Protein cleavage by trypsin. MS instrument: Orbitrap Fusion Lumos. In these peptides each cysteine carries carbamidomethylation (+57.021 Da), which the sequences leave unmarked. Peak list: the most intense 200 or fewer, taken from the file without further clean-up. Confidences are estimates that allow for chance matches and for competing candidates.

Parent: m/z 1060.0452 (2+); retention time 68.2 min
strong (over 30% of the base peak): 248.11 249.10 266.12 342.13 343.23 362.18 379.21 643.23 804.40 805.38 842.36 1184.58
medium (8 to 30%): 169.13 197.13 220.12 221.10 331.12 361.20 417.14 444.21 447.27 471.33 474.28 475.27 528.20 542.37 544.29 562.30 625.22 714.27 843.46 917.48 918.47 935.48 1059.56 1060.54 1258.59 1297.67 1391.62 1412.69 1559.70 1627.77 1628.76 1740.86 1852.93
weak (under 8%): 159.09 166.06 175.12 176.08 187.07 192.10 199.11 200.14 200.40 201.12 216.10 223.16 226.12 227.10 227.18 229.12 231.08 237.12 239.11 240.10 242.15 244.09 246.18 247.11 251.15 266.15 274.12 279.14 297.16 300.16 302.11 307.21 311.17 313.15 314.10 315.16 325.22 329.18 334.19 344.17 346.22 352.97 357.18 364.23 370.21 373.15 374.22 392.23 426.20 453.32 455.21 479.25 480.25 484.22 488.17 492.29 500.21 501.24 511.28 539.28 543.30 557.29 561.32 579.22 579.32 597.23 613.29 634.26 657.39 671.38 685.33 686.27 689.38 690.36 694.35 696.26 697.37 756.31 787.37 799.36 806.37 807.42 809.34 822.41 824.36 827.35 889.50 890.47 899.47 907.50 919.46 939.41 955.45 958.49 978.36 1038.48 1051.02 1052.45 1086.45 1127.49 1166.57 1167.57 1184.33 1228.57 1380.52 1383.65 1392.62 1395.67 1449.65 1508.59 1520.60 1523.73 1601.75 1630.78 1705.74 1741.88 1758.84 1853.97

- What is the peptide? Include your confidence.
  QHLLSQDLPEDWDAKPVK
Estimated probability: 0.99

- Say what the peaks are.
    249.10 b2-NH3
  362.18 b3-NH3
  343.23 y3
  379.21 b3
  643.23 int. PEDWD
  1184.58 y10
  266.12 b2
  805.38 b7-NH3
  248.11 b2-H2O
  804.40 b7-H2O
  342.13 int. PED
  1297.67 y11
  714.27 int. PEDWDA
  1627.77 y14
  542.37 y5
  843.46 y7
  361.20 b3-H2O
  917.48 b8-H2O
  1258.59 b11-H2O
  475.27 b4-NH3
  471.33 y4
  528.20 int. PEDW
  1740.86 y15
  1412.69 y12
  918.47 b8-NH3
  197.13 int. PV
  474.28 b4-H2O
  935.48 b8
  169.13 int. PV-CO
  1559.70 b13-H2O
  562.30 b5-NH3
  331.12 int. SQD
  444.21 int. LSQD
  417.14 int. DWD
  822.41 b7
  1523.73 y13-NH3
  200.14 int. AK
  227.10 int. PE
  1051.02 parent-H2O²⁺
  657.39 y6
  246.18 y2
  690.36 b6-NH3
  958.49 y8
  325.22 y3-H2O
  488.17 int. DWDA
  1758.84 b15-H2O
  1166.57 y10-H2O
  302.11 int. DW
  1630.78 b14-H2O
  251.15 int. HL
  689.38 b6-H2O
  907.50 a8
  579.32 b5
  373.15 int. WDA
  492.29 b4
  223.16 int. HL-CO
  216.10 int. SQ
  1853.97 y16
  561.32 b5-H2O
  274.12 int. DW-CO
  455.21 int. DLPE
  1395.67 y12-NH3
  159.09 imm. W
  315.16 int. DAK
  201.12 int. LS
  227.18 int. LL
  244.09 int. QD
  453.32 y4-H2O
  357.18 int. QDL
  501.24 int. WDAK
  199.11 int. PE-CO
  364.23 int. HLL
  229.12 int. DL
  187.07 int. DA
  1167.57 y10-H2O 13C

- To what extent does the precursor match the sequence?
  Theoretical m/z 1060.0446; mass error +0.6 ppm.